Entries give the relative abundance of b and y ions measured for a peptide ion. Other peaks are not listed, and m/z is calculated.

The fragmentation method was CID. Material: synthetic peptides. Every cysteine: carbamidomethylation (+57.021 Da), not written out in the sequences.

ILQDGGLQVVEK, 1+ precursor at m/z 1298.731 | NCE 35
[375.224:10] <y3>
[470.261:30] <b4>
[474.292:60] <y4>
[584.304:140] <b6>
[602.351:90] <y5>
[697.388:110] <b7>
[715.435:70] <y6>
[772.456:70] <y7>
[825.446:180] <b8>
[829.478:999] <y8>
[924.515:300] <b9>
[944.505:220] <y9>
[1023.583:170] <b10>
[1072.563:90] <y10>
[1152.626:180] <b11>
[1185.647:60] <y11>

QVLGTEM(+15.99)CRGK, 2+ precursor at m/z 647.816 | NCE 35
[477.710:143] <y8^2>
[534.252:999] <y9^2>
[574.763:428] <b10^2>
[583.786:428] <y10^2>
[667.301:285] <y5>
[796.344:143] <y6>
[954.413:571] <y8>
[1067.497:571] <y9>

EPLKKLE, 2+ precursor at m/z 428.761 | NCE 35
[148.060:130] <y1>
[261.145:80] <y2>
[315.713:200] <y5^2>
[355.234:110] <b6^2>
[364.239:999] <y6^2>
[389.239:170] <y3>
[517.334:60] <y4>
[596.377:20] <b5>
[630.419:60] <y5>
[709.461:40] <b6>